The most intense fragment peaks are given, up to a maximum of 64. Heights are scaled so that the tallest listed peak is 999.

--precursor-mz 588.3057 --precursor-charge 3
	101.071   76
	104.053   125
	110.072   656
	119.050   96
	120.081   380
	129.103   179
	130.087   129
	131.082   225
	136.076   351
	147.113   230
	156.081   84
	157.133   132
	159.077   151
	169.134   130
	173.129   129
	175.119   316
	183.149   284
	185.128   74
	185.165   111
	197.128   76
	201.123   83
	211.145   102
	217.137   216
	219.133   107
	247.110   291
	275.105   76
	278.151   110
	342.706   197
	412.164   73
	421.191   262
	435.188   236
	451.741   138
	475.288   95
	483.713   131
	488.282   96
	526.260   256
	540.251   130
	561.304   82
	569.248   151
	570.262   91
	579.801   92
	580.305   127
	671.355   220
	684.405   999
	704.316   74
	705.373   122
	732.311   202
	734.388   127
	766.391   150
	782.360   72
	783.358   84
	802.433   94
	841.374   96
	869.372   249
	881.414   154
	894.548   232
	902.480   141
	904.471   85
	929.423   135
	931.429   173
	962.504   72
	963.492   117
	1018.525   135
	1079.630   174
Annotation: 175.119 is y1 +R; 488.282 is y4 +ALE; 684.405 is y6 +PV; 342.706 is y6++; 894.548 is y8 +PL; 247.110 is b2 +[Delta:H(2)C(2)]-YG; 569.248 is b5 +AHN; 732.311 is b6 +Y; 869.372 is b7 +H; 435.188 is b7++; 483.713 is b8++ +P; 540.251 is b9++ +L; 704.316 is a6; 841.374 is a7; 110.072 is immonium H; 136.076 is immonium Y
Plausible peptides:
1. [Delta:H(2)C(2)]-YGAHNYHPLPVALER | fairly confident, 85%
Modifications: an acetaldehyde adduct on the N-terminus; Monoisotopic mass: 1761.8951 Da; Intensity explained: 40%; Bond coverage: 8 of 14; Precursor neutral mass: 1761.895 Da; Order taken from the database: Y1-G2, A3-N5, P10-V11, A12-E14

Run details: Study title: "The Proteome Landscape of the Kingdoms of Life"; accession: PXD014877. The sample: organism: Gallus gallus; fraction: high-pH fraction 7. Protease: trypsin. For these measurements the instrument was Q Exactive and fragmentation was done by HCD.